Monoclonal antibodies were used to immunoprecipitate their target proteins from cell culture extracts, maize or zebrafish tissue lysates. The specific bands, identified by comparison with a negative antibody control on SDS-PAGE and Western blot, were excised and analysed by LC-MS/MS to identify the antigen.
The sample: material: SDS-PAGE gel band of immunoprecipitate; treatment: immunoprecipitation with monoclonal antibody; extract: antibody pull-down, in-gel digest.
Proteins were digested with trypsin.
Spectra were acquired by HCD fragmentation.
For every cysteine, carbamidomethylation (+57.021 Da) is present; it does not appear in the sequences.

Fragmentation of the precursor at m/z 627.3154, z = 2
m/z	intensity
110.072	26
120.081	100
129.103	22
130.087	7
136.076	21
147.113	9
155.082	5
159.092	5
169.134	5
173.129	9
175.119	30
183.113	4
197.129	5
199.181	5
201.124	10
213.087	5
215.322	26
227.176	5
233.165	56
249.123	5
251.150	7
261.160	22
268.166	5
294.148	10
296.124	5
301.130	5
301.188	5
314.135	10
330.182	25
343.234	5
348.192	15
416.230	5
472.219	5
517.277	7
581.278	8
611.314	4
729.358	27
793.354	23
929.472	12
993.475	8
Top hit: FLSLPDTWM(+15.99)K
Est. probability: 99%
Mass error: +0.0 ppm
Protein: Cell division cycle protein 23 homolog (CDC23, Q9UJX2)
Measured neutral mass: 1252.616 Da
Order not shown by the fragments: F1-L2, P5-D6, T7-W8
What each peak is:
m/z 120.081: imm F
m/z 233.165: a2
m/z 729.358: y6-CH4SO
m/z 330.182: b3-H2O
m/z 793.354: y6
m/z 261.160: b2
m/z 129.103: y1-H2O
m/z 348.192: b3
m/z 929.472: y8-CH4SO
m/z 294.148: y2
m/z 314.135: internal-PDT
m/z 201.124: internal-LS
m/z 147.113: y1
m/z 173.129: internal-LS-CO
m/z 993.475: y8
m/z 581.278: y4
m/z 517.277: y4-CH4SO
m/z 130.087: y1-NH3
m/z 296.124: internal-PDT-H2O
m/z 159.092: imm W
m/z 416.230: y3-CH4SO
m/z 213.087: internal-PD
m/z 183.113: internal-LS-H2O